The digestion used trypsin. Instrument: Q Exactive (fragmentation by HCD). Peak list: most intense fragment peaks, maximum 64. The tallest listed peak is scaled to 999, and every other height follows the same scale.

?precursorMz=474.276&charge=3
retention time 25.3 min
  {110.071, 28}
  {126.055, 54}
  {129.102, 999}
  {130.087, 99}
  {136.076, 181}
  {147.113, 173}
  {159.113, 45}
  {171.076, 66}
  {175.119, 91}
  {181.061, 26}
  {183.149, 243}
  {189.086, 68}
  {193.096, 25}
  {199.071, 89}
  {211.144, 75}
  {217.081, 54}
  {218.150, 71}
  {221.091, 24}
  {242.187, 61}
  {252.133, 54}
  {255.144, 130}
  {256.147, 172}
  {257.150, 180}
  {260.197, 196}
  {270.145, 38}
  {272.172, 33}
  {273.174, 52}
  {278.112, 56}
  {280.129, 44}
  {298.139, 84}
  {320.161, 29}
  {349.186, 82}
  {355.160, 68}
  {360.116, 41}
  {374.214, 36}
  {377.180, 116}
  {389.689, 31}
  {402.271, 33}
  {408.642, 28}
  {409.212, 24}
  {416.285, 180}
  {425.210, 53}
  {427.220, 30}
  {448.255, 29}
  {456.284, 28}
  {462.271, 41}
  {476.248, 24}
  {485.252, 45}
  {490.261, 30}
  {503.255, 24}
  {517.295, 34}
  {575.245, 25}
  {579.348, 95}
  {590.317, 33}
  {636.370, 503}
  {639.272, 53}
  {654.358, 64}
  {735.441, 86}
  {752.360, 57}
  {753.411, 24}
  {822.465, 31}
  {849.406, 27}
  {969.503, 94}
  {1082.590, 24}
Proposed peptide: LKPLSEVHDAIAK 90%
Modified residues: none
Molecular formula: C64H109N17O19
Matched intensity: 32%
Bond coverage: 8 of 12
Observed mass: 1419.806 Da
Residues the ladder does not order: L1-K2, S5-V7, A10-I11
Peak assignments: immonium H at 110.071, y1-18 at 129.102, y1-17 at 130.087, y1 at 147.113, y2 at 218.150, b2 at 242.187, y4 at 402.271, y9-18^2 at 476.248, y9^2 at 485.252, y5 at 517.295, y11^2 at 590.317, y6 at 654.358, y9 at 969.503, y10 at 1082.590